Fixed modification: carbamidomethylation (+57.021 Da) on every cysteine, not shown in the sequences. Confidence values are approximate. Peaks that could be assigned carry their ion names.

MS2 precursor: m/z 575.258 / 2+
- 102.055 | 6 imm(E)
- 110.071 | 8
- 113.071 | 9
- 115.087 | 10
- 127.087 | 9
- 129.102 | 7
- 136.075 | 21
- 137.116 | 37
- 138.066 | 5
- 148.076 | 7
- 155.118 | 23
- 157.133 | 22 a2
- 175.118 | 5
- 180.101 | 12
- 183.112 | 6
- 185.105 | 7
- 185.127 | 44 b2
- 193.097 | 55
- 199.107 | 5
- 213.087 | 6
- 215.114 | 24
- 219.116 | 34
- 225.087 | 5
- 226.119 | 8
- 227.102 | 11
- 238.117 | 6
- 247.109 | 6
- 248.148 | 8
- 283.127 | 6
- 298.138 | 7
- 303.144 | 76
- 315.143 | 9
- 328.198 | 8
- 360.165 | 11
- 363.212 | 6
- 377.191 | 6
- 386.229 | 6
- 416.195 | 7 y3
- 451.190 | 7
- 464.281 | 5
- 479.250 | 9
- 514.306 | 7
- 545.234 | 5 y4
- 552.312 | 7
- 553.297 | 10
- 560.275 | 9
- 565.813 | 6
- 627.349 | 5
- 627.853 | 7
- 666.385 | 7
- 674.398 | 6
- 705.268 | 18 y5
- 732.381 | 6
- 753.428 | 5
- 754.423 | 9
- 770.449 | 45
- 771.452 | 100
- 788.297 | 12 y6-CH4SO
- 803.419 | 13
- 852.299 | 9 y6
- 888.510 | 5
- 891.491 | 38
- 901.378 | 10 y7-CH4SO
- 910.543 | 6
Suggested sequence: ALLM[Oxidation]CEACR[Label:13C(6)15N(4)] (prob. 0.75); or none of these (prob. 0.25)
Observed mass: 1148.501 Da

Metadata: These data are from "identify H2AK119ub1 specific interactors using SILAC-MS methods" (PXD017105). Taxonomy: Homo sapiens. The peptides result from digestion with trypsin. For these measurements the instrument was Q Exactive and fragmentation was done by HCD.